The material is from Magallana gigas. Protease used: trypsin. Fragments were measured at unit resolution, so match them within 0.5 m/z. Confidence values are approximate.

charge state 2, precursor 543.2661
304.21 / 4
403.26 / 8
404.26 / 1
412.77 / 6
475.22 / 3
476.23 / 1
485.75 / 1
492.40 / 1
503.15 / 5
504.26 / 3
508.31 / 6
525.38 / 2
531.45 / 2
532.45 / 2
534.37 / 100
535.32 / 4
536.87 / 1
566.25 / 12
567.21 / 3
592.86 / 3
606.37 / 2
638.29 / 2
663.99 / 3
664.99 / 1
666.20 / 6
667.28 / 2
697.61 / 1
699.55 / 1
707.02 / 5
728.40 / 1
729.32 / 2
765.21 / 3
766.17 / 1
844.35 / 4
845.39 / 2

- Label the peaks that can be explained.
  y2 304.21
y3 403.26
y4 566.25
y5 729.32
y6 844.35
b4-NH3 503.15
b5-NH3 666.20
p-H2O²⁺ 534.37
y3 13C 404.26
y4 13C 567.21
b5-NH3 13C 667.28
y6 13C 845.39

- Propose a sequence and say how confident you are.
  QLDYYVER
Posterior probability: 0.99

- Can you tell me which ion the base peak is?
  The peak at m/z 534.37 comes from p-H2O²⁺, that is, the whole peptide after loss of water.

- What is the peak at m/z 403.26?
  What appears at m/z 403.26 is y3, namely the last 3 residues (VER), charge 1+.

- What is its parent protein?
  protein-tyrosine-phosphatase (CGI_10025668, K1RCK0), residues 158 to 165; the same sequence is also encoded elsewhere (other genes: 1).

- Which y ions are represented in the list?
  y2, y3, y4, y5 and y6.